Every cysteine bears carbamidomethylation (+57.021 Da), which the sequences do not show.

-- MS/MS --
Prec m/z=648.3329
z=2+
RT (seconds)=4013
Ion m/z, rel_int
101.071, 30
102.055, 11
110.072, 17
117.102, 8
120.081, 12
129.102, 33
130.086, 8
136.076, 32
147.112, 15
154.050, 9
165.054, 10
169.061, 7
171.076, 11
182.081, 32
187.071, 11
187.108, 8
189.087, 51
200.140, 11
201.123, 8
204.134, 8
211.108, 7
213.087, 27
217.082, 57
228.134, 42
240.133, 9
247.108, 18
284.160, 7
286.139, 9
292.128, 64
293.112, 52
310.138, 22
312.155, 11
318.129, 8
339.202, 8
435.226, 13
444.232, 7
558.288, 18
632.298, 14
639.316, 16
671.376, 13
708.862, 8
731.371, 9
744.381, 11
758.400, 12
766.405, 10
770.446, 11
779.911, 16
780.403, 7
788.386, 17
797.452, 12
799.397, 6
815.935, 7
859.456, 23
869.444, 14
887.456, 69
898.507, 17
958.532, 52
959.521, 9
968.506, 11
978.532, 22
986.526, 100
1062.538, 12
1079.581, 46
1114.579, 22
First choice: SETGTRVGVVQY, probability 0.99
Modified residues: none; Calculated monoisotopic mass: 1294.6517 Da; Precursor mass error: -0.4 ppm; Intensity explained: 65%; Bond coverage: 8 of 11; Taxon: Homo sapiens; Specificity: one end was not made by the enzyme; Residues whose order the peaks leave open: S1-E2, G4-R6
Ions assigned: 182.081 y1; 310.138 y2; 978.532 y9; 1079.581 y10; 217.082 b2; 318.129 b3; 632.298 b6; 731.371 b7; 788.386 b8; 887.456 b9; 444.232 b9^2; 986.526 b10; 1114.579 b11; 292.128 y2-18; 293.112 y2-17; 869.444 b9-18; 435.226 b9-18^2; 968.506 b10-18; 189.087 a2; 859.456 a9; 958.532 a10; 200.140 VQ-28 internal; 228.134 VQ internal; 101.071 imm(Q); 102.055 imm(E); 136.076 imm(Y)

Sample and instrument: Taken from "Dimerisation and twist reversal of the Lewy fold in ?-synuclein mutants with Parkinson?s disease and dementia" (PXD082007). Sampled organism(s): Homo sapiens. Sample conditions: material: brain; extract: sarkosyl-insoluble fraction; method: label-free LC-MS/MS, Q Exactive Plus. The peptides come from proteins digested with trypsin. Fragmentation method: HCD.